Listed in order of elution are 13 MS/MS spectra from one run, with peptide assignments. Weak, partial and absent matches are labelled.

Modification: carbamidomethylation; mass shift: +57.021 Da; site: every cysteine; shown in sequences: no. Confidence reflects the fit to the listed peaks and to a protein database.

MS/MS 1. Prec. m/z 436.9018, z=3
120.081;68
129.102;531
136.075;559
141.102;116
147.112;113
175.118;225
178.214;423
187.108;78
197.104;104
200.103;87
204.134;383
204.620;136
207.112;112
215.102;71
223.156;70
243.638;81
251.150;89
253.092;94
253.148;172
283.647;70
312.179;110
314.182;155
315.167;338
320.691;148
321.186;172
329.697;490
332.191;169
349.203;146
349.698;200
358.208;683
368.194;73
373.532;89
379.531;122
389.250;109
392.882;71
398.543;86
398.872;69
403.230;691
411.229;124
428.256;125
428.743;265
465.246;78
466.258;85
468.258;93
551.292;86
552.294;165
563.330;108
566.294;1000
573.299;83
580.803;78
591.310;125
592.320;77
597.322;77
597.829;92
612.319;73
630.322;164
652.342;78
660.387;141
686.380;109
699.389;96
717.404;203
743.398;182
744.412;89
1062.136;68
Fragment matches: 147.112 = y1, 204.134 = y2, 332.191 = y3, 403.230 = y4, 566.294 = y5, 283.647 = y5(2+), 428.256 = b3, 630.322 = b5, 743.398 = b6, 129.102 = y1-18, 187.108 = y2-17, 314.182 = y3-18, 315.167 = y3-17, 411.229 = b3-17, 612.319 = b5-18, 136.075 = imm. Y
Peptide matches:
1. KGK[GG]DSLYAQGK | 0.65
2. K[GG]GKDSLYAQGK | 0.35

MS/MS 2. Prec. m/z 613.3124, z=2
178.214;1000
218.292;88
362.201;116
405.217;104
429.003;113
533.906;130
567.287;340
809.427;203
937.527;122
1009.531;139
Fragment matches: 567.287 = y4, 809.427 = y5, 405.217 = y5(2+), 1009.531 = y7
Peptide matches:
1. ESSLK[GG]YQTR | 0.90

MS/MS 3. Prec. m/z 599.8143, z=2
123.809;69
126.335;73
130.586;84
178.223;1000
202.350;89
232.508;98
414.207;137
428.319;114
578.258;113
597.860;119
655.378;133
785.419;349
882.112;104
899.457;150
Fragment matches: 785.419 = y7, 899.457 = y8, 414.207 = b3
Peptide matches:
1. GK[GG]NPPPEFAK | 0.60
2. other | 0.40

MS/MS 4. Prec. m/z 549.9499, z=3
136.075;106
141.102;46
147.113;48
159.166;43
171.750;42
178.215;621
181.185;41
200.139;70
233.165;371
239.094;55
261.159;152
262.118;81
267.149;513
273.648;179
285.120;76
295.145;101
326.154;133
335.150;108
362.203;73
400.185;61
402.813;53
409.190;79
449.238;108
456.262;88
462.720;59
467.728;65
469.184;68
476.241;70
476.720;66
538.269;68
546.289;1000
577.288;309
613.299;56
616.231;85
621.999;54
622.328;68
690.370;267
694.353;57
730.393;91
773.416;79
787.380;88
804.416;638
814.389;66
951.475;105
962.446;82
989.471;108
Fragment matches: 147.113 = y1, 362.203 = y3, 449.238 = y4, 546.289 = y5, 273.648 = y5(2+), 773.416 = y7, 261.159 = b2, 989.471 = b7, 233.165 = a2, 400.185 = internal PSSQ
Peptide matches:
1. LFENK[GG]ENLPSSQK | 0.99

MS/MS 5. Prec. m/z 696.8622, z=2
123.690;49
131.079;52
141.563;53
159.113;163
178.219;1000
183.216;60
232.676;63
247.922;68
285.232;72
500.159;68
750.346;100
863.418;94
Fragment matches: 750.346 = y5, 863.418 = y6, 159.113 = a2
Peptide matches:
1. SVTK[GG]IYNYYK | 0.60
2. other | 0.40

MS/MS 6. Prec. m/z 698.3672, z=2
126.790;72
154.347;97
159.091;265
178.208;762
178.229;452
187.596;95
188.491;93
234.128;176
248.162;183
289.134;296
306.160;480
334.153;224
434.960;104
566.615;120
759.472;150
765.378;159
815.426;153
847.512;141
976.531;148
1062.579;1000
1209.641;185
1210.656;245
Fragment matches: 248.162 = y2, 759.472 = y6, 1062.579 = y9, 1209.641 = y10, 334.153 = b2, 306.160 = a2, 159.091 = imm. W
Peptide matches:
1. WFSESGK[GG]LVTK | 0.90

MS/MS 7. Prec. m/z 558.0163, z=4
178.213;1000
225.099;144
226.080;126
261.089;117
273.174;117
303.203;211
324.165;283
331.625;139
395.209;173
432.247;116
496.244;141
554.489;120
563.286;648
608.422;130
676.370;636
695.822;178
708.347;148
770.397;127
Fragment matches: 303.203 = y3, 432.247 = y4, 563.286 = y5, 676.370 = y6, 225.099 = b2, 324.165 = b3, 395.209 = b4, 496.244 = b5, 695.822 = b11(2+), 261.089 = internal ME
Peptide matches:
1. SHVATCSK[GG]YQNYIMEGVK | 0.99

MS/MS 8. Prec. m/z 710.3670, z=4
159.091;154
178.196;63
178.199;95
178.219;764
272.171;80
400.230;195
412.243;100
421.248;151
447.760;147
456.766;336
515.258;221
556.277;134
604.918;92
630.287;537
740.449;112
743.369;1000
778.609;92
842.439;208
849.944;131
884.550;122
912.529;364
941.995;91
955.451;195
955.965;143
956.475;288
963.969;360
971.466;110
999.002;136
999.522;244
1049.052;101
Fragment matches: 272.171 = y2, 400.230 = y3, 515.258 = y4, 630.287 = y5, 743.369 = y6, 842.439 = y7, 956.475 = y8, 963.969 = y16(2+), 740.449 = b7, 421.248 = b8(2+), 912.529 = b9, 456.766 = b9(2+), 941.995 = b17(2+), 999.002 = b18(2+), 955.451 = y16-17(2+), 412.243 = b8-18(2+), 447.760 = b9-18(2+), 556.277 = internal PSEK[GG], 159.091 = imm. W
Peptide matches:
1. KRPASLSTAPSEK[GG]GATWNVLDDQPR | 0.90

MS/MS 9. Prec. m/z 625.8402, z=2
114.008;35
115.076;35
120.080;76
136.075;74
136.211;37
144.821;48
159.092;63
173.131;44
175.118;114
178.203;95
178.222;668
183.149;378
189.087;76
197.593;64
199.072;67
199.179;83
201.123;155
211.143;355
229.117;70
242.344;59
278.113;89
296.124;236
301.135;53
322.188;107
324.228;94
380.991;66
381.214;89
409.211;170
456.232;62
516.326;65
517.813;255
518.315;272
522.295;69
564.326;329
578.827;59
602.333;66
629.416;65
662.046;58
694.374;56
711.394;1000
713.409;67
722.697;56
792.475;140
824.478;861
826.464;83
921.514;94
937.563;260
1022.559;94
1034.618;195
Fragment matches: 175.118 = y1, 516.326 = y3, 629.416 = y4, 792.475 = y5, 921.514 = y6, 1022.559 = y7, 229.117 = b2, 201.123 = a2, 136.075 = imm. Y
Peptide matches:
1. DLTEYLK[GG]VR | 0.90

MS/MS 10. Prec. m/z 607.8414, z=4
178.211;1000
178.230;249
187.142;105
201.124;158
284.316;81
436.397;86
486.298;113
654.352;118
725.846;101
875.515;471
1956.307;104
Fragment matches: 486.298 = y4, 875.515 = y15(2+), 201.124 = b2
Peptide matches:
1. LSDYSIGPNSK[GG]LNLVVKPLEK | 0.40
2. LSDYSIGPNSKLNLVVK[GG]PLEK | 0.20
3. other | 0.40

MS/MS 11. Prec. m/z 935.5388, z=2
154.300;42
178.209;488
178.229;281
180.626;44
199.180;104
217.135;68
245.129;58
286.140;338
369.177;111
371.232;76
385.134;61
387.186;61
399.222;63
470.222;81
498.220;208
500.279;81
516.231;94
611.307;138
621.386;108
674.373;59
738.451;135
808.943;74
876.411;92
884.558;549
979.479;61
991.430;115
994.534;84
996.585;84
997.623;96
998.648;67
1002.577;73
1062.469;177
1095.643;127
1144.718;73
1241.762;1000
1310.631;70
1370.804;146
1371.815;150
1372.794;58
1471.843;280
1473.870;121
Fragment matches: 884.558 = y7, 997.623 = y8, 1144.718 = y9, 1241.762 = y10, 621.386 = y10(2+), 1370.804 = y11, 1471.843 = y12, 286.140 = b3, 399.222 = b4, 500.279 = b5, 611.307 = b6-18, 371.232 = a4, 217.135 = internal PF-28, 245.129 = internal PF, 738.451 = internal PK[GG]SVLV, 1371.815 = y11 isotope
Peptide matches:
1. GDLITEPFLPK[GG]SVLVK | 0.75
2. GDLITEPFLPKSVLVK[GG] | 0.15

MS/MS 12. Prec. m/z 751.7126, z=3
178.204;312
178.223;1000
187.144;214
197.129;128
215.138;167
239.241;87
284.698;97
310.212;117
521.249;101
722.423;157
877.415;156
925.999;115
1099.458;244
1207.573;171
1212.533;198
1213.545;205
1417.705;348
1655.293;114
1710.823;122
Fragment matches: 1099.458 = y8, 1212.533 = y9, 877.415 = y13(2+), 215.138 = b2, 197.129 = b2-18, 310.212 = b3-18, 187.144 = a2, 1213.545 = y9 isotope
Peptide matches:
1. LTITALGEK[GG]LNDYWNEMK | 0.60
2. other | 0.40

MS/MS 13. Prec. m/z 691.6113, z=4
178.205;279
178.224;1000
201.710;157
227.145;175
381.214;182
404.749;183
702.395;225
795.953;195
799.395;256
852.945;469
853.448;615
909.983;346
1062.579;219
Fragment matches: 1062.579 = y9, 852.945 = y15(2+), 799.395 = b7, 853.448 = y15(2+) isotope
Peptide matches:
1. K[GG]TEPATGFIDGDLIESFLDISRPK | 0.60
2. other | 0.40

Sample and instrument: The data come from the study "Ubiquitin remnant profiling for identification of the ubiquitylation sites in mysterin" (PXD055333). Sample species: Homo sapiens. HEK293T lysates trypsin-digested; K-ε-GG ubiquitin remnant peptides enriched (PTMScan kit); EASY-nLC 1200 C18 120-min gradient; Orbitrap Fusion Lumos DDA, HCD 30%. Recorded for this sample: strain: HEK293T; material: cells; genotype: mysterin wild type overexpression; extract: K-ε-GG ubiquitin remnant peptide enrichment. Digestion enzyme: trypsin. Which instrument and fragmentation? Orbitrap Fusion Lumos and HCD.